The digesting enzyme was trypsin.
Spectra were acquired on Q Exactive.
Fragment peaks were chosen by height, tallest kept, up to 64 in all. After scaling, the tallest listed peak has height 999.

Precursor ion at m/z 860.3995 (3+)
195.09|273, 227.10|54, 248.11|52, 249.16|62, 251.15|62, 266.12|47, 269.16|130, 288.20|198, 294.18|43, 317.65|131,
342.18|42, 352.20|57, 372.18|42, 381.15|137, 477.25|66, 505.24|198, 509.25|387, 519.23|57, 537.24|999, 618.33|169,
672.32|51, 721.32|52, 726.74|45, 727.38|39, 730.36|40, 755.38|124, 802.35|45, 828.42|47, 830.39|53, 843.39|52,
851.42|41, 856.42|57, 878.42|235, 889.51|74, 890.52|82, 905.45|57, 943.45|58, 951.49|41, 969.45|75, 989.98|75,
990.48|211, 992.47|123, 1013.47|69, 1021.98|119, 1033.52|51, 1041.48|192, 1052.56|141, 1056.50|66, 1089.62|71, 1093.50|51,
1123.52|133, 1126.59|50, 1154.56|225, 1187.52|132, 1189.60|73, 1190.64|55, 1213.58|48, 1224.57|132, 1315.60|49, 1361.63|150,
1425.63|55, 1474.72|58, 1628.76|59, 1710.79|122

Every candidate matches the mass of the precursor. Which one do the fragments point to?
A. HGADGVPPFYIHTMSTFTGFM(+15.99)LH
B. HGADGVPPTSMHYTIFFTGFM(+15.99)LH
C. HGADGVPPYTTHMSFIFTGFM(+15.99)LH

Option A, HGADGVPPFYIHTMSTFTGFM(+15.99)LH.

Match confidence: very high, 98%
What each peak is: 537.24 b6, 509.25 a6, 195.09 b2, 878.42 b9, 1154.56 b11, 505.24 int(PPFY), 1041.48 b10, 618.33 int(PPFYI), 1361.63 y12-CH4SO, 381.15 b4, 1123.52 y10-CH4SO, 1224.57 y11-CH4SO, 1187.52 y10, 317.65 b7²⁺, 269.16 y2, 755.38 int(PPFYIH), 1021.98 y17²⁺, 969.45 y8, 989.98 y17-CH4SO²⁺, 1056.50 y9, 251.15 y2-H2O, 1474.72 y13-CH4SO, 905.45 y8-CH4SO, 519.23 b6-H2O, 352.20 y3-CH4SO, 1425.63 y12, 721.32 y6, 248.11 b3-H2O, 266.12 b3, 294.18 int(VPP)